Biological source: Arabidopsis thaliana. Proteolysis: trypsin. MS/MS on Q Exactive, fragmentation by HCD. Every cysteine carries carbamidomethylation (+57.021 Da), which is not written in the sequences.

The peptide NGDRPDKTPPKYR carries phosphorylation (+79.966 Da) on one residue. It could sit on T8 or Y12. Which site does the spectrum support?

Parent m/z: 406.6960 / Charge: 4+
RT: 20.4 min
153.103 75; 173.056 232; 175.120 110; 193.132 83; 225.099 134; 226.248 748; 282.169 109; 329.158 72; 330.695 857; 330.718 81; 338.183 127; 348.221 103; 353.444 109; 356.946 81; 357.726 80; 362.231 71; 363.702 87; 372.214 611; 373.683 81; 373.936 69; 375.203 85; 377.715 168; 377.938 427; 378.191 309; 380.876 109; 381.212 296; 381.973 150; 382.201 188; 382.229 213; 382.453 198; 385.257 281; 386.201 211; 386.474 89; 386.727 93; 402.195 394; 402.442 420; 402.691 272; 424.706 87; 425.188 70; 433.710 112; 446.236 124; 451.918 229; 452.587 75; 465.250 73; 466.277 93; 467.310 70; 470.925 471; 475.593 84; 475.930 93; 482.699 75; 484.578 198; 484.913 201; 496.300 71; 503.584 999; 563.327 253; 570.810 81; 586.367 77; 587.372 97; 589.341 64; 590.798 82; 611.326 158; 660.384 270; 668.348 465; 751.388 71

The modified residue is T8: NGDRPDKT(+79.97)PPKYR. The observation of y5++ at 330.695, y4 at 563.327 and y5 at 660.384 is consistent with T8 and inconsistent with Y12.

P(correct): 99%
Fragment annotation: 175.120 [y1]; 338.183 [y2]; 466.277 [y3]; 563.327 [y4]; 282.169 [y4++]; 660.384 [y5]; 330.695 [y5++]; 482.699 [b8++]; 372.214 [y6-H3PO4++]; 425.188 [b4-H2O]; 433.710 [b8-H3PO4++]; 382.201 [precursor-H3PO4++++]; 402.195 [precursor-H2O++++]; 402.442 [precursor-NH3++++]; 329.158 [internal GDR]; 382.453 [precursor-H3PO4++++ 13C]; 402.691 [precursor-NH3++++ 13C]